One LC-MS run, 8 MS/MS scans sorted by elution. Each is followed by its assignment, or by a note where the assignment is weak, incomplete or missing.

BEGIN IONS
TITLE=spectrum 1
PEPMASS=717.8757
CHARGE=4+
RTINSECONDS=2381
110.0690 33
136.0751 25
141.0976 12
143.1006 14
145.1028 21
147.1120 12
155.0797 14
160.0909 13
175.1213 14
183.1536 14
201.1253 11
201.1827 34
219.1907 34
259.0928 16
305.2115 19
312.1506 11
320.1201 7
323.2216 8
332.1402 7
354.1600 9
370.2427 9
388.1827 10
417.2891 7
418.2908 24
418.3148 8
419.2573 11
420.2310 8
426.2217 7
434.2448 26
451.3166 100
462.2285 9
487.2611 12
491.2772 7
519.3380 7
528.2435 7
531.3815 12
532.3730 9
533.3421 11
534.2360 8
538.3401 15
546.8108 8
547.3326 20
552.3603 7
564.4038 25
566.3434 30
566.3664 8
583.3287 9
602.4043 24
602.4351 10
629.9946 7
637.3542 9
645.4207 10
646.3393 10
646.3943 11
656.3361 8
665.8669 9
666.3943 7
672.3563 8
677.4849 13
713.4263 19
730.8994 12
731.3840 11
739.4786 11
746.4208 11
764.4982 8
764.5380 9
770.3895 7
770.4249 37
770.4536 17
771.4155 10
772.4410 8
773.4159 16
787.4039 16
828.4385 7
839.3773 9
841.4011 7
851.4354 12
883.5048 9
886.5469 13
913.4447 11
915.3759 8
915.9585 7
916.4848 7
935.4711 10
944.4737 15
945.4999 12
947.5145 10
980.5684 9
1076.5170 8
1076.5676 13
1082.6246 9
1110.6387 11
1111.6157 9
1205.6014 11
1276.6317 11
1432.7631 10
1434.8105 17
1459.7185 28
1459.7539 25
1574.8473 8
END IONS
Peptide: (+304.21)-LLAHFSHYGEIEEGPLGFDK(+304.21) at M+1 (high, 99%)
Chemical formula: C119[13C]14H199N31[15N]2O37
Fragment ions: 451.32 y1, 566.34 y2, 713.43 y3, 770.42 y4, 883.50 y5, 980.57 y6, 418.29 b1, 531.38 b2, 739.48 b4, 370.24 b4(2+), 886.55 b5, 1110.64 b7, 637.35 b8(2+), 665.87 b9(2+), 1459.75 b10, 487.26 b10(3+), 851.44 b12(2+), 915.96 b13(2+), 944.47 b14(2+), 629.99 b14(3+), 546.81 b7-H2O(2+), 935.47 b14-H2O(2+), 110.07 imm(H), 136.08 imm(Y), 305.21 whole tag

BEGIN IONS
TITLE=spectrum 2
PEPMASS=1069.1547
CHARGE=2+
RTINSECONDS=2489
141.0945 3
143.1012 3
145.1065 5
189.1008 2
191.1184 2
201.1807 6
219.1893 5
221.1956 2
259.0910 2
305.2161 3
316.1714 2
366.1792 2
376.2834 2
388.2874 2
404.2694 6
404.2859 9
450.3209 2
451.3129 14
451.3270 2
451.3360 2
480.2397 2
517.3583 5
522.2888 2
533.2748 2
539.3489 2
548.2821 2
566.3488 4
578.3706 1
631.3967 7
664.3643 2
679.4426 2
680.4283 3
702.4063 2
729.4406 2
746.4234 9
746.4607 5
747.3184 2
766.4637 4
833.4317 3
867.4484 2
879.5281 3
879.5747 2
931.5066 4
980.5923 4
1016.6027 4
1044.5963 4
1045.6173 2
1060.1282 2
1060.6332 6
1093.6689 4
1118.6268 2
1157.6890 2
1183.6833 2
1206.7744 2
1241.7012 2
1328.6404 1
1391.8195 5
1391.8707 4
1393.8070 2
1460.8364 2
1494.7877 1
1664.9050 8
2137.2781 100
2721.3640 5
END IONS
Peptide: (+304.21)-VLNN(+0.98)GQLLTLSLDK(+304.21) (fairly high, 90%)
Chemical formula: C81[13C]14H165N23[15N]2O29
Fragment ions: 451.31 y1, 566.35 y2, 679.44 y3, 766.46 y4, 879.53 y5, 980.59 y6, 1093.67 y7, 1206.77 y8, 1391.82 y10, 404.29 b1, 517.36 b2, 631.40 b3, 746.42 b4, 931.51 b6, 1044.60 b7, 1157.69 b8, 1241.70 b9-NH3, 376.28 a1, 1016.60 a7, 1060.13 prec-H2O(2+), 1060.63 prec-NH3(2+)

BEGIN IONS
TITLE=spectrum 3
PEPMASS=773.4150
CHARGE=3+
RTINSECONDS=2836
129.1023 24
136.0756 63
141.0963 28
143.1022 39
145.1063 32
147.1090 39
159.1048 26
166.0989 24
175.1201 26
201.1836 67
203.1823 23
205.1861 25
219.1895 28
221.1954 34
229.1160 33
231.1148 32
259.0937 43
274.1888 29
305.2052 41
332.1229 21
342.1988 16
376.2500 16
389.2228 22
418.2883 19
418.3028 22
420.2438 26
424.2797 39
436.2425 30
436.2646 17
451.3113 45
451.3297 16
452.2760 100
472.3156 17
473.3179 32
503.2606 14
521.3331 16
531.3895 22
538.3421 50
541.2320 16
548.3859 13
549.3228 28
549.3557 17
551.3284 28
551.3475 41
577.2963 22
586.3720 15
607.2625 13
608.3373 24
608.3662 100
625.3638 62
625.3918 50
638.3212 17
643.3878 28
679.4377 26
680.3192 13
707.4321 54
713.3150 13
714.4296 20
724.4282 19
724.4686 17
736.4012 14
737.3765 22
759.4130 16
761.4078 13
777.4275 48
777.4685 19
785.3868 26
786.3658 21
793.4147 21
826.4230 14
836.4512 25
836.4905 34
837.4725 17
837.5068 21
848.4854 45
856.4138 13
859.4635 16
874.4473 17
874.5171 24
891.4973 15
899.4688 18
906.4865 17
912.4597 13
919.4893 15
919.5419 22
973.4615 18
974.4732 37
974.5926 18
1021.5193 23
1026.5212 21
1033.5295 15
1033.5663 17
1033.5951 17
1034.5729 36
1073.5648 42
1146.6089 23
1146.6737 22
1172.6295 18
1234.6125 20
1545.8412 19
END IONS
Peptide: (+304.21)-MLLDAAGGIVVTN(+0.98)DGNAILR (low, 40%) / (+304.21)-MLLDAAGGIVVTNDGN(+0.98)AILR (very low, 5%)
Fragment ions for the first candidate: 175.12 y1, 472.32 y4, 586.37 y5, 643.39 y6, 974.47 y9, 1073.56 y10, 1172.63 y11, 848.49 b5, 1033.57 b8, 856.41 y8-NH3, 521.33 a2

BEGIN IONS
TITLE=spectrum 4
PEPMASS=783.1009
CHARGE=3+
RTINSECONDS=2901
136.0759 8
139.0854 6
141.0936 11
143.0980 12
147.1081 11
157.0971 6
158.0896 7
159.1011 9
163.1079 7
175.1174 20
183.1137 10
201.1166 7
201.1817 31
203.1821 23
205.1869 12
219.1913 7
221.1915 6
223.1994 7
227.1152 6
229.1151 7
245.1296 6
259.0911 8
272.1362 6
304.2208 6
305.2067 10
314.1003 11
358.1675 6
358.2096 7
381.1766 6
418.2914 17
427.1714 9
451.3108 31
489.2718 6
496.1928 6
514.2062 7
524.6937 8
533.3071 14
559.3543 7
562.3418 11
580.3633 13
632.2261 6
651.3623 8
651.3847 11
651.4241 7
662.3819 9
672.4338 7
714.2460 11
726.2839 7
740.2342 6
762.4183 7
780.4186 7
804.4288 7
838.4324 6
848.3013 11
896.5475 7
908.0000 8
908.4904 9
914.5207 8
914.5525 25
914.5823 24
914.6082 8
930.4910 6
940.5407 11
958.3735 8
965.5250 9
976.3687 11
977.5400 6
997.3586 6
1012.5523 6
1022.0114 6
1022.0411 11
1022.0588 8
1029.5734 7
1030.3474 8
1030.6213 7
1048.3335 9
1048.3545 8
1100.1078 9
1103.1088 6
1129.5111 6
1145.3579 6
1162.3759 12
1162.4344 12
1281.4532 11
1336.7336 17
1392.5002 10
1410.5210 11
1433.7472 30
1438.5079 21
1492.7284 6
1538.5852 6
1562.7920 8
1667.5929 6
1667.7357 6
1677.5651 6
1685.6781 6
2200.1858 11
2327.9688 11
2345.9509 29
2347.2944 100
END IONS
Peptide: (+304.21)-LDETLTANRN(+0.98)EILALLSR (high, 99%)
Chemical formula: C94[13C]7H175N28[15N]O34
Fragment ions: 175.12 y1, 559.35 y5, 672.43 y6, 914.55 y8, 1029.57 y9, 908.00 y16(2+), 965.53 y17(2+), 418.29 b1, 977.54 b6, 1433.75 b10, 1562.79 b11, 838.43 b12(2+), 930.49 b14(2+), 158.09 y1-NH3, 358.21 y3-NH3, 896.55 y8-H2O, 1012.55 y9-NH3, 651.36 b9-NH3(2+), 2347.29 prec

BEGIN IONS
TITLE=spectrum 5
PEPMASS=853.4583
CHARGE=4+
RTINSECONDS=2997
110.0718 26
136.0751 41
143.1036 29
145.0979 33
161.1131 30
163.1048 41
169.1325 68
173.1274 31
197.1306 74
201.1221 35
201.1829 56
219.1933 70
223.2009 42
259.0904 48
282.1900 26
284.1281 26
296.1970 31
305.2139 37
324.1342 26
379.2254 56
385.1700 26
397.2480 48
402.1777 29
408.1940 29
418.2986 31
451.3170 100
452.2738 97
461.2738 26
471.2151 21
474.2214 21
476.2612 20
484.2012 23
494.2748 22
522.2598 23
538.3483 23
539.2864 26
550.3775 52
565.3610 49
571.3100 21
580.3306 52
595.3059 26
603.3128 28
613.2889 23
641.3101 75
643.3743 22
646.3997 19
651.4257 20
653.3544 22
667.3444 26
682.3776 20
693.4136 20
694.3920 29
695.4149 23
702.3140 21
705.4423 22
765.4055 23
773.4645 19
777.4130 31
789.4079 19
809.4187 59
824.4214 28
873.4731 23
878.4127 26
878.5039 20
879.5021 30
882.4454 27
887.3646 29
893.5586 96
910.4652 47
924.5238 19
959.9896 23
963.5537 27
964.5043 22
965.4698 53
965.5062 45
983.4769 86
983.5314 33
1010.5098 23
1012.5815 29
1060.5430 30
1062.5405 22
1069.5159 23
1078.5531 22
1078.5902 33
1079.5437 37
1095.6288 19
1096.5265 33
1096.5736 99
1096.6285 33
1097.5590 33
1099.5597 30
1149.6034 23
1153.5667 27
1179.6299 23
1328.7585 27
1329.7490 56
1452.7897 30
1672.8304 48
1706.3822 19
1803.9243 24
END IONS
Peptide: (+304.21)-FIEDSSIPVVTVFNNDPSN(+0.98)HPFVVK(+304.21) (very low, 30%) / (+304.21)-FIEDSSIPVVTVFN(+0.98)NDPSNHPFVVK(+304.21) (very low, 30%) / (+304.21)-FIEDSSIPVVTVFNN(+0.98)DPSNHPFVVK(+304.21) (very low, 30%)
Fragment ions for the first candidate: 451.32 y1, 550.38 y2, 893.56 y5, 1329.75 y9, 1672.83 y12, 910.47 y13(2+), 959.99 y14(2+), 1010.51 y15(2+), 452.27 b1, 565.36 b2, 694.39 b3, 809.42 b4, 983.48 b6, 1096.57 b7, 1149.60 y18-NH3(2+), 965.51 b6-H2O, 1078.59 b7-H2O, 643.37 internal PVVTVF, 110.07 imm(H)

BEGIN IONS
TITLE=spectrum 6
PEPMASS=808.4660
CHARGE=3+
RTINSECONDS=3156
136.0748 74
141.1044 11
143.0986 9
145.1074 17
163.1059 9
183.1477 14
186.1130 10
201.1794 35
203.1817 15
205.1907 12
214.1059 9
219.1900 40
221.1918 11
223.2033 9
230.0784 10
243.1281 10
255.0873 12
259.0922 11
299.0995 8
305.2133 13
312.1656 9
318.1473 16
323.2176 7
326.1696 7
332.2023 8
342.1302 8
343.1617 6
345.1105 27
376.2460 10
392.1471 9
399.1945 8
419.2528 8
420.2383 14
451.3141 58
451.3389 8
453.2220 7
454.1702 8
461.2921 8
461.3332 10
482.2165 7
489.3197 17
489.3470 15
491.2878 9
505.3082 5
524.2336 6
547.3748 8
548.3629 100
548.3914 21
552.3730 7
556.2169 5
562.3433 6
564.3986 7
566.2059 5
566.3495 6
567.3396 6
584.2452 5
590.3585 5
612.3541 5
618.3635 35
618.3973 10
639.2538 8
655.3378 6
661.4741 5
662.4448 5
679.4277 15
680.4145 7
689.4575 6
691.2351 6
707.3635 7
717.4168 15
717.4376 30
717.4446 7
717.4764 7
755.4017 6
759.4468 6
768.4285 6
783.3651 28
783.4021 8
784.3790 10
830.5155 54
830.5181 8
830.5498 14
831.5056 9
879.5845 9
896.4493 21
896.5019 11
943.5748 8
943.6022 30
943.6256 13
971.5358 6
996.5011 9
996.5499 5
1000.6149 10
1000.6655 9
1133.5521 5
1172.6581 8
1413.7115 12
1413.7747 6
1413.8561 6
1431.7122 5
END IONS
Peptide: (+304.21)-AIEVLLGGDDGSLAFIPK(+304.21) (fairly high, 90%)
Chemical formula: C97[13C]14H183N25[15N]2O32
Fragment ions: 451.31 y1, 548.36 y2, 376.25 b1, 618.36 b3, 717.44 b4, 830.52 b5, 943.60 b6, 1000.61 b7, 1172.66 b9, 461.33 a2

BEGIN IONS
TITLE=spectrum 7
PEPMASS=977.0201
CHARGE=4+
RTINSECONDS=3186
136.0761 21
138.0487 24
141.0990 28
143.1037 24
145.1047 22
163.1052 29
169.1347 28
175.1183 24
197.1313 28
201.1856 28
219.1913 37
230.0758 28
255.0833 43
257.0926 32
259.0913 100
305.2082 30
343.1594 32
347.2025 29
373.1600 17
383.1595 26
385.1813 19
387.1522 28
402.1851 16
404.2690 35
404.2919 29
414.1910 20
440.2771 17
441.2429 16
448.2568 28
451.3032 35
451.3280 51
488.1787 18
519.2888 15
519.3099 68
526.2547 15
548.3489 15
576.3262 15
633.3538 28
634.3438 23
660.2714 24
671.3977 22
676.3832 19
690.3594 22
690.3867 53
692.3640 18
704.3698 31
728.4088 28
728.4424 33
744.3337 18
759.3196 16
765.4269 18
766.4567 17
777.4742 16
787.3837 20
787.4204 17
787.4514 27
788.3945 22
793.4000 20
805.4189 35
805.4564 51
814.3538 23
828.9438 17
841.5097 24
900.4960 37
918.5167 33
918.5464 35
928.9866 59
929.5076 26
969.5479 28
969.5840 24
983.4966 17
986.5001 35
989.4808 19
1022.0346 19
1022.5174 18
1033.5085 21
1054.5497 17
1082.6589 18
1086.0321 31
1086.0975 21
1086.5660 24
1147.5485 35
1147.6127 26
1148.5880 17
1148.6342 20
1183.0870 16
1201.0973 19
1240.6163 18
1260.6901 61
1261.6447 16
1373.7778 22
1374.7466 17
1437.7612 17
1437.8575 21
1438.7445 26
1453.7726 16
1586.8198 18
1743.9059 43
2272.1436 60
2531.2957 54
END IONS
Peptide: (+304.21)-VDGGATINN(+0.98)LLMQTQADLSAMPVIRPSDIETTAR at M+1 (low, 45%) / (+304.21)-VDGGATIN(+0.98)NLLMQTQADLSAMPVIRPSDIETTAR at M+1 (very low, 30%) / (+304.21)-VDGGATINNLLMQTQADLSAMPVIRPSDIETTAR at M+2 (very low, 10%)
Fragment ions for the first candidate: 175.12 y1, 347.20 y3, 448.26 y4, 690.39 y6, 805.42 y7, 989.48 y9, 828.94 y15(2+), 1743.91 y16, 928.99 y17(2+), 986.50 y18(2+), 1022.03 y19(2+), 2272.14 y21, 2531.30 y23, 519.31 b2, 576.33 b3, 633.35 b4, 918.52 b7, 1260.69 b10, 1373.78 b11, 787.38 y7-H2O, 1437.76 y13-NH3, 787.42 b6-H2O, 900.50 b7-H2O, 230.08 internal DGG

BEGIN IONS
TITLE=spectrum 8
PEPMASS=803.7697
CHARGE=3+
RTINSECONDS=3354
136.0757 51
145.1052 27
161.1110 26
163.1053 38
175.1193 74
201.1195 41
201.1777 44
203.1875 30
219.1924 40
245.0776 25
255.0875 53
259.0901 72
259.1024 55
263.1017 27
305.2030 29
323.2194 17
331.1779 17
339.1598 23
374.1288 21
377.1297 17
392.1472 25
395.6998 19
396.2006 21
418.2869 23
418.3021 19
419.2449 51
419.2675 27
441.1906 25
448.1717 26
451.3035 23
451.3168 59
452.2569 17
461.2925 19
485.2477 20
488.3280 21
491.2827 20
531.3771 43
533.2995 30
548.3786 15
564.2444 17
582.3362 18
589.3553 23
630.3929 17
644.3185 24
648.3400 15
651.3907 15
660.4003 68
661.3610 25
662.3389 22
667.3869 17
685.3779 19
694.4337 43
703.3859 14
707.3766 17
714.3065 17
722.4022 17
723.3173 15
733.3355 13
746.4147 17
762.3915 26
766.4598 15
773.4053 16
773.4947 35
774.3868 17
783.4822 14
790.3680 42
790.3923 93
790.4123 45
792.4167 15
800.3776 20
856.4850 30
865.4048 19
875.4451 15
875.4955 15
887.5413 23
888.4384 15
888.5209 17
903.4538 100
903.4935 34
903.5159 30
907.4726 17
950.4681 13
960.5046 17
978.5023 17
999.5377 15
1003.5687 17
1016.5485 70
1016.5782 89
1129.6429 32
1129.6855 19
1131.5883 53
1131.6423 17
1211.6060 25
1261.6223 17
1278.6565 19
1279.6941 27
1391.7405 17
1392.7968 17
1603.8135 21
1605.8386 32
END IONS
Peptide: (+304.21)-NNQELLLFDENLATSLIR at M+2 (high, 98%)
Chemical formula: C99[13C]7H175N28[15N]O34
Fragment ions: 175.12 y1, 488.33 y4, 589.36 y5, 660.40 y6, 773.49 y7, 887.54 y8, 1131.59 y10, 1278.66 y11, 533.30 b2, 661.36 b3, 790.39 b4, 903.49 b5, 1016.58 b6, 1129.64 b7, 1391.74 b9, 1261.62 y11-NH3, 644.32 b3-NH3, 999.54 b6-NH3, 875.50 a5, 392.15 internal FDE

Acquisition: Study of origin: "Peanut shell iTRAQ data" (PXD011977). Biological source: Arachis hypogaea. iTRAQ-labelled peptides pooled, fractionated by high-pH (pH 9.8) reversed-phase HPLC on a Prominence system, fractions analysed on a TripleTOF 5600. Sample details: run type: fraction series; material: shell; extract: high-pH reversed-phase peptide fraction; itraq channels: mixed treatment conditions. The sample was digested using trypsin. Instrument of acquisition: TripleTOF 5600.